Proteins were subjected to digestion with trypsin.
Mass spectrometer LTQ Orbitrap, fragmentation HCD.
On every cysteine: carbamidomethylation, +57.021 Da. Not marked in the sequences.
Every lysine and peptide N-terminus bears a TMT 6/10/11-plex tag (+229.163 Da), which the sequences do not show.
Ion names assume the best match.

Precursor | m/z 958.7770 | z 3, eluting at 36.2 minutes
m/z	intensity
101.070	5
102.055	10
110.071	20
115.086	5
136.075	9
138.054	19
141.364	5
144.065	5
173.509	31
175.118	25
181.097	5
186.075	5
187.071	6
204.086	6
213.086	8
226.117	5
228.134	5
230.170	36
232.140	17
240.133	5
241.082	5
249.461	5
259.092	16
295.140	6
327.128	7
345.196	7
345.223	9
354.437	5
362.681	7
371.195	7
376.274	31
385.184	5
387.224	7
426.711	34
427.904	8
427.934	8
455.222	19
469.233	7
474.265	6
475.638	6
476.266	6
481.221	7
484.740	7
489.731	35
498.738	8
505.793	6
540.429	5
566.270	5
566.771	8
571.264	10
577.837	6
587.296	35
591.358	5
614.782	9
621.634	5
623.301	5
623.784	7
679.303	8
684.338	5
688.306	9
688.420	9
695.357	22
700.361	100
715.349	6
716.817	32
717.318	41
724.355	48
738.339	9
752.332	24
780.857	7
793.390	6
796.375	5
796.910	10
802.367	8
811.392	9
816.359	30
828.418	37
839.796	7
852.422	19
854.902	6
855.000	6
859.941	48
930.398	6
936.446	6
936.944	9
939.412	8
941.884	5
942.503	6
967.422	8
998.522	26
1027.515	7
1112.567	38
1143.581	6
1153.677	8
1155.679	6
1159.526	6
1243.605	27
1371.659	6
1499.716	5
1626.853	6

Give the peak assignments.
  175.12 y1+
  232.14 y2+
  345.22 y3+
  474.27 y4+
  700.36 y6+
  828.42 y7+
  998.52 y9+
  1112.57 y10+
  1243.61 y11+
  1371.66 y12+
  1499.72 y14+
  345.20 b1+
  587.30 b3+
  724.36 b4+
  362.68 b4++
  426.71 b5++
  455.22 b6++
  498.74 b7++
  1159.53 b8+
  623.78 b9++
  688.31 b10++
  716.82 b11++
  752.33 b12++
  816.36 b13++
  967.42 b16++
  811.39 y7-NH3+
  489.73 b7-H2O++
  571.26 b8-H2O++
  614.78 b9-H2O++
  679.30 b10-H2O++
  930.40 b15-NH3++
  187.07 int. EG
  226.12 int. QP
  241.08 int. EE-H2O
  259.09 int. EE
  101.07 imm Q
  102.06 imm E
  110.07 imm H
  136.08 imm Y
  230.17 tag ion
  717.32 b11++ M+1

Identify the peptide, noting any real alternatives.
DNQHQGSYSEGAQMNGIQPEEIGR (almost certain, 99%)

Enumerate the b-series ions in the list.
b1, b3, b4, b5, b6, b7, b8, b9, b10, b11, b12, b13 and b16.